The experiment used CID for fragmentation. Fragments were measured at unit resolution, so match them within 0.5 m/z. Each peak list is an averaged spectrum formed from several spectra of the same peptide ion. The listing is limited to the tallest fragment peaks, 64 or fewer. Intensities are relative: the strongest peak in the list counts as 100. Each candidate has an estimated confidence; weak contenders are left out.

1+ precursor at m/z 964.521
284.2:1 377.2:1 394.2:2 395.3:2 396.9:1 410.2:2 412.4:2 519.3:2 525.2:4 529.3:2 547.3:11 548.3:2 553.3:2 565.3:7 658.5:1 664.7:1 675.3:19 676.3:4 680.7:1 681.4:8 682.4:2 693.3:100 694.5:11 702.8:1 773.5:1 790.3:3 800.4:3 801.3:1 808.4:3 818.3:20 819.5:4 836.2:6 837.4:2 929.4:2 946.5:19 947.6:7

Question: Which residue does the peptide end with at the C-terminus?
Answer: Lysine (K).

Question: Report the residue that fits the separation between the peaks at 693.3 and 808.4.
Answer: The distance between the peaks is 115.1, which fits the residue mass of aspartate (D), 115.0.

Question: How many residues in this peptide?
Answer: It has 9 residues.

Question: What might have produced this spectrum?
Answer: GVDPALQHK
Confidence: firm, 99%

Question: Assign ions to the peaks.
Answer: 394.2 y3-H2O, 675.3 y6-H2O, 676.3 y6-H2O 13C, 681.4 b7, 682.4 b7 13C, 693.3 y6, 800.4 b8-H2O, 808.4 y7, 818.3 b8, 946.5 precursor-H2O

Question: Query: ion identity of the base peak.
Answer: m/z 693.3 = y6; the last 6 residues (PALQHK), charge 1+.

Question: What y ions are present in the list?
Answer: y6 and y7.

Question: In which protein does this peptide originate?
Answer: Phenylalanine--tRNA ligase beta subunit (pheT, P07395), residues 363 to 371.

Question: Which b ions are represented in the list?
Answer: b7 and b8.